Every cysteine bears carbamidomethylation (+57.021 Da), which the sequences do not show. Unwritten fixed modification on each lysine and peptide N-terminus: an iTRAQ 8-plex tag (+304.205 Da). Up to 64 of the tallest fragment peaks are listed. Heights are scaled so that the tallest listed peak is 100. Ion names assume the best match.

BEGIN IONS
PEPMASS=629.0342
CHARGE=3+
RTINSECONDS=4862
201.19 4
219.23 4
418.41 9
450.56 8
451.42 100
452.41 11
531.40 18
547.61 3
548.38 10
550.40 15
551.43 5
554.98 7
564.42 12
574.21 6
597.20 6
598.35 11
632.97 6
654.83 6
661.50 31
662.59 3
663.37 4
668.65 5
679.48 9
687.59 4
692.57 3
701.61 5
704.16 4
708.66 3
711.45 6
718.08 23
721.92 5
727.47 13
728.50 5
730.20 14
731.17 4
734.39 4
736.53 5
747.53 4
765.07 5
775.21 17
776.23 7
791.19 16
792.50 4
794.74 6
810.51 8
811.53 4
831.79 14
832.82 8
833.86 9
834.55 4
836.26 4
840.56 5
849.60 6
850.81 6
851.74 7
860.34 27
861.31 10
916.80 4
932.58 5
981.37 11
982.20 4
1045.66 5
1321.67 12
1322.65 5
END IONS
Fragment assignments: y1 +K at 451.42, y2 +I at 564.42, y4 +AG at 692.57, y10 2+ at 734.39, b1 +L at 418.41, b2 +I at 531.40, b4 +SE at 747.53, b5 +L at 860.34, b8 2+ +W[Dioxidation]DA at 632.97, b9 +G at 1321.67, b9 2+ at 661.50, b10 2+ +I at 718.08, y1 13C at 452.41, b5 13C at 861.31, b9 13C at 1322.65
Best match: LISELW[Dioxidation]DAGIK
Estimated confidence: very likely, 85%
Competing matches: something else, long shot, 15%
Modifications: dioxidation on W6; Explained intensity: 45%; Bond coverage: 8 of 10; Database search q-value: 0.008; Neutral mass: 1884.081 Da; Residues the ladder does not order: S3-E4, W6-D7

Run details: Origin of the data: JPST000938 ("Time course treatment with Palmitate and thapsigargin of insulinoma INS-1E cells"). Species: Rattus rattus. Conditions of this sample: material: INS-1E insulinoma cells; strain: INS-1E. The enzyme used for digestion was trypsin. Mass spectrometer: LTQ Orbitrap Velos. Fragmentation method: CID. Fragments were measured at unit resolution, so match them within 0.5 m/z.